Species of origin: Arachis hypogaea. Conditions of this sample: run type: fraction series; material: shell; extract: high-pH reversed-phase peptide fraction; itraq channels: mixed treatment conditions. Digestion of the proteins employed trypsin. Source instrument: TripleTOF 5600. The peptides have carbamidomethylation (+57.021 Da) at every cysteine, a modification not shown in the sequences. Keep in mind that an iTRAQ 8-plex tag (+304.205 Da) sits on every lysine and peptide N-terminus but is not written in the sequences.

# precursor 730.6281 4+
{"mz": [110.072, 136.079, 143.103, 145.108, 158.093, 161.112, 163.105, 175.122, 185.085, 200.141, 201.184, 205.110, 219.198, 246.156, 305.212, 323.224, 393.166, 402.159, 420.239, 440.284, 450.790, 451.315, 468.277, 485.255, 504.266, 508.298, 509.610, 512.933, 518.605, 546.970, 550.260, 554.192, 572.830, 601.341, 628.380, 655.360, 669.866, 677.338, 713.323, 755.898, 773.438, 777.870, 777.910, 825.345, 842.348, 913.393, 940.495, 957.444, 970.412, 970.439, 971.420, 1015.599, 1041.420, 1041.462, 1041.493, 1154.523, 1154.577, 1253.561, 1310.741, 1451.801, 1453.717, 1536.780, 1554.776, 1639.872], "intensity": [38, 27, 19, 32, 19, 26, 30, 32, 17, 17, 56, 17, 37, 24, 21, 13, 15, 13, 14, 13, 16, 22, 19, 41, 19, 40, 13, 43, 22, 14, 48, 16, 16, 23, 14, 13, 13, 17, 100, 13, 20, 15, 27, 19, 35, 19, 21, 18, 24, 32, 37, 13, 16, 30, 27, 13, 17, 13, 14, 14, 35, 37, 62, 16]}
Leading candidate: YKNEGHDTIVLAGAEYGSGSSR [99%]
Mods: only the fixed ones; Monoisotopic mass: 2918.4984 Da; Bond coverage: 11 of 21; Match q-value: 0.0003; Neutral mass: 2918.483 Da
Peak identities: imm H = 110.07; y1-17 = 158.09; y1 = 175.12; cleaved tag = 305.21; a1 = 440.28; b2(2+) = 450.79; b1 = 468.28; b8(3+) = 518.61; y6 = 550.26; y7 = 713.32; y8-17 = 825.35; y8 = 842.35; y9 = 913.39; y10 = 970.41; y11 = 1041.46; y12 = 1154.52; b8-17 = 1536.78